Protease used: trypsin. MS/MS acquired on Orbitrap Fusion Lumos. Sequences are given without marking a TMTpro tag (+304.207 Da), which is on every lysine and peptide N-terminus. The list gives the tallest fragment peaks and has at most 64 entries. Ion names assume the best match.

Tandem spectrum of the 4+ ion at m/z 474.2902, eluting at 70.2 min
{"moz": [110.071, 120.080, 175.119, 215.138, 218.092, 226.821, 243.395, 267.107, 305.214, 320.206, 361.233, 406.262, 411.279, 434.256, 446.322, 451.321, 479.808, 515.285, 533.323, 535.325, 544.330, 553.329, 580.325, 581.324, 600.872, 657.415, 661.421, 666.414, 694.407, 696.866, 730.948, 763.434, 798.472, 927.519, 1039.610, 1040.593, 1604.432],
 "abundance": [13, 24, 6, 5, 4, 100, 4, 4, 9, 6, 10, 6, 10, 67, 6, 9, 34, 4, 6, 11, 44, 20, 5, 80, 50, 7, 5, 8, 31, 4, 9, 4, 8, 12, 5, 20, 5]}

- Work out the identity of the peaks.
  H immonium (110.071); F immonium (120.080); y1 (175.119); internal LT (215.138); internal EH (267.107); whole tag (305.214); y5³⁺ (320.206); a1 (406.262); y4²⁺ (411.279); b1 (434.256); y5²⁺ (479.808); y6-H2O²⁺ (535.325); y6²⁺ (544.330); a2 (553.329); b2 (581.324); y7²⁺ (600.872); y8²⁺ (657.415); a3 (666.414); b3 (694.407); y9²⁺ (730.948)

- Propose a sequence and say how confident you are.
  EFILEHLTKR
Probability correct: 0.99

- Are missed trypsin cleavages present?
  Count: 1. Location: after K9.